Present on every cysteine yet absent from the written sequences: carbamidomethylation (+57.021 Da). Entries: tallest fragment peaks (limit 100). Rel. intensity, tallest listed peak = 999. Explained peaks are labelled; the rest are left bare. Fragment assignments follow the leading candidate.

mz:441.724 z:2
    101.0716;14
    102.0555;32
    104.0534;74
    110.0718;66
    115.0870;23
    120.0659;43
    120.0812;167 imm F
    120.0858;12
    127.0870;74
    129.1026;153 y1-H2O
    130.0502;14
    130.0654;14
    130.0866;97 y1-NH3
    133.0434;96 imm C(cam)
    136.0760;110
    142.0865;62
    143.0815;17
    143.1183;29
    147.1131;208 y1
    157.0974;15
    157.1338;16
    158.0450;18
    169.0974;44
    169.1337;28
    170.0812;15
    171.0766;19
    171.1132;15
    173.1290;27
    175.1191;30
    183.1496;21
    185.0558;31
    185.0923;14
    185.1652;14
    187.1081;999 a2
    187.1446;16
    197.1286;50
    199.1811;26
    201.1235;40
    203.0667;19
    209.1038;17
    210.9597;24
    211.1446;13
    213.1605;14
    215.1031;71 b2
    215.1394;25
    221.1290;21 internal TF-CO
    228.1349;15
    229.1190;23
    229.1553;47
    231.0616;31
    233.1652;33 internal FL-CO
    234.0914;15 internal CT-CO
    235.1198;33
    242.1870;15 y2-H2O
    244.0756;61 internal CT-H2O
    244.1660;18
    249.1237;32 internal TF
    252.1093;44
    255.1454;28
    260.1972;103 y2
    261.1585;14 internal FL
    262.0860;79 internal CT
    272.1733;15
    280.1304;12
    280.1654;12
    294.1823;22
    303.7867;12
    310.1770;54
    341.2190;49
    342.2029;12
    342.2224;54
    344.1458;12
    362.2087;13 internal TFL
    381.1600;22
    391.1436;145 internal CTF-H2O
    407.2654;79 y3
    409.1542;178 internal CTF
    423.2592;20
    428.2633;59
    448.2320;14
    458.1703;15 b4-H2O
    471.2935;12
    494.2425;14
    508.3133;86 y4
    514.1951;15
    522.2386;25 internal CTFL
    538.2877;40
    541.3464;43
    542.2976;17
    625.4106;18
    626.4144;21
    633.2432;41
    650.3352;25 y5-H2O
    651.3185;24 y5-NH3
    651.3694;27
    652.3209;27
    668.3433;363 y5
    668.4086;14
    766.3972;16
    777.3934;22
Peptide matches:
  DVCTFLK (fairly confident, 95%)
Modified residues: only the fixed ones
Elemental formula: C39H63N9O12S
Theoretical neutral mass: 881.4317 Da
Order not shown by the fragments: D1-V2

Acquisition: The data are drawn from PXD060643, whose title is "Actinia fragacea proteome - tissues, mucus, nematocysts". The sample material stems from Actinia fragacea. Recorded for this sample: extract: SDT buffer protein extract, trypsin digest. Protease used: trypsin. Run on Q Exactive HF, fragmented with HCD.